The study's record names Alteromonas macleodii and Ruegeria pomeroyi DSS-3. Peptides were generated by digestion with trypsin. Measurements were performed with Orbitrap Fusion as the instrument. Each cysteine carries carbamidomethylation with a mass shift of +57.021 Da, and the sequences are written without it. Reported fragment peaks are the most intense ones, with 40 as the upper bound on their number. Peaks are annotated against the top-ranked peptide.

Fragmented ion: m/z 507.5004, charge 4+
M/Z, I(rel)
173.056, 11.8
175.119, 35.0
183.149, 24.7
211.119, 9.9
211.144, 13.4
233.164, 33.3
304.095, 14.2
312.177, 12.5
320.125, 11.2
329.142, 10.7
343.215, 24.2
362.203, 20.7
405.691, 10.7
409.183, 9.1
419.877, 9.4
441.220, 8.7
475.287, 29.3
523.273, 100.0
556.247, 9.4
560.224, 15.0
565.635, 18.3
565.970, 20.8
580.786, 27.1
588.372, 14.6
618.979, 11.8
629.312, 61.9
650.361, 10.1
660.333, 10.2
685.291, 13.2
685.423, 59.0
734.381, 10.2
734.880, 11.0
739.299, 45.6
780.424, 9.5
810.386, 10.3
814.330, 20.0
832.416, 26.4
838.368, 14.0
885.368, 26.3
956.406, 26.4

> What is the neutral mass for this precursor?
Taking the proton mass 1.00728 off the m/z and then multiplying by 4 gives 2025.972 Da.

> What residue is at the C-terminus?
Arginine (R).

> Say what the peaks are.
ion	m/z
y1	175.12
y7	832.42
y9^2	523.27
y10^2	580.79
y11^2	629.31
y11^3	419.88
y13^2	734.38
y15^3	565.64
y16^3	618.98
b2	173.06
b5	560.22
b6^2	329.14
y15^3 iso1	565.97
y13^2 iso1	734.88

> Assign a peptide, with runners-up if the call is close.
DGCARPLPDGRPGCVLMR 0.99
Probable second peptide in the scan: VDGHTDNVPLLGTGK (3+, m/z 508.27): y4 362.20, b4 409.18, y5 475.29, y6 588.37, y7 685.42, b7 739.30, b8 838.37